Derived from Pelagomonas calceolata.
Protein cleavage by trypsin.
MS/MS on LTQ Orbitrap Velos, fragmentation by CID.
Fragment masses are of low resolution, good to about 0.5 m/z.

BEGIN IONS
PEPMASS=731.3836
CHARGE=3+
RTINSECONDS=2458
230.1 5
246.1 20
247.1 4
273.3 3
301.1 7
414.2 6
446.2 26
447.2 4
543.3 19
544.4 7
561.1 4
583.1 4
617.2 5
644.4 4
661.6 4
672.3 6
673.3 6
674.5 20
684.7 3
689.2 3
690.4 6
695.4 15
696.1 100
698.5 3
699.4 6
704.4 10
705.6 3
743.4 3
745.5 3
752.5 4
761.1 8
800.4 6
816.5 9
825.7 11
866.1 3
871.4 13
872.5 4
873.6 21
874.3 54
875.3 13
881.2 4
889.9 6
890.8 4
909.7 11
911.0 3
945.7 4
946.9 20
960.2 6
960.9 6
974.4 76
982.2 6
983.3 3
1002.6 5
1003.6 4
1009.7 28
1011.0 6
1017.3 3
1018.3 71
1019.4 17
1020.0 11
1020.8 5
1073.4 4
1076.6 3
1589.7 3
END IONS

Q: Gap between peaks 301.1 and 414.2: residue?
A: A difference of 113.1 is observed; it matches leucine or isoleucine (L/I), residue mass 113.1.

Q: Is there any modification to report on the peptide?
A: Yes, it bears a TMT 6/10/11-plex tag on the N-terminus and a TMT 6/10/11-plex tag on K11.

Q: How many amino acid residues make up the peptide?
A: Length: 16 residues.

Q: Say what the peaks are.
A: 246.1 y2, 446.2 y4, 561.1 y5, 661.6 y10(2+), 761.1 y12(2+), 825.7 y13(2+), 889.9 y14(2+), 946.9 y15(2+), 301.1 b1, 414.2 b2, 543.3 b3, 672.3 b4, 800.4 b5, 871.4 b6, 1002.6 b7, 1073.4 b8, 874.3 b12(2+), 909.7 b13(2+), 974.4 b14(2+), 1009.7 b15(2+), 816.5 b11(2+) or y13-H2O(2+), 447.2 y4 isotope, 544.4 b3 isotope, 872.5 b6 isotope, 1003.6 b7 isotope

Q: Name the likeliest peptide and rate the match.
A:
  (tmt)-ALEEQAMASNK(tmt)DAEAR, near certain

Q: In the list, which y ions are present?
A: y2, y4, y5, y10, y12, y13, y14 and y15.

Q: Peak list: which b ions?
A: b1, b2, b3, b4, b5, b6, b7, b8, b12, b13, b14 and b15.

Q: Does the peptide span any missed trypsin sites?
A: Count: 1. Location: after K11.